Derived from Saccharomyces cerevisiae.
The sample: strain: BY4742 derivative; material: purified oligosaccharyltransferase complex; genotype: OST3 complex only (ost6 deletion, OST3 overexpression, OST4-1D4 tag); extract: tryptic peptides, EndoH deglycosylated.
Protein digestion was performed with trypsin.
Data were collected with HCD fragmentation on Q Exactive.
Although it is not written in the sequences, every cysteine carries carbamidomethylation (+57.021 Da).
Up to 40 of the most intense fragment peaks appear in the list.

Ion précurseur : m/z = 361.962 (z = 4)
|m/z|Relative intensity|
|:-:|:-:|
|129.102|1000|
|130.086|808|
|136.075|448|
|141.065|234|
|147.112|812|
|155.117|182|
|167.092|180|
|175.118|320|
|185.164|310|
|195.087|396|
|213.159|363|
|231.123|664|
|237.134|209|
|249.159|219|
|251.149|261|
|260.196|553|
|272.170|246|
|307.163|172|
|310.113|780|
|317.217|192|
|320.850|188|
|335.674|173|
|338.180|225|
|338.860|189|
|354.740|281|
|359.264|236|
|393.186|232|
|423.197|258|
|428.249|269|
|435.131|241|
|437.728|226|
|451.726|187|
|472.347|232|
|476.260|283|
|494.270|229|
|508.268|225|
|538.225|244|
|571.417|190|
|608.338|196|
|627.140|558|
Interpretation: ADGHIDKHVIVLK (0.99)
PTMs: none | Molecular formula: C65H109N19O18 | Monoisotopic mass: 1443.8198 Da | Bond coverage: 6 of 12 | Species: Saccharomyces cerevisiae | Order not fixed by the main ion series: A1-K7
Annotated peaks:
m/z 147.112: y(1)
m/z 260.196: y(2)
m/z 359.264: y(3)
m/z 472.347: y(4)
m/z 571.417: y(5)
m/z 354.740: y(6)++
m/z 129.102: y(1)-H2O
m/z 130.086: y(1)-NH3
m/z 310.113: DGH internal
m/z 423.197: DGHI internal
m/z 494.270: HIDK internal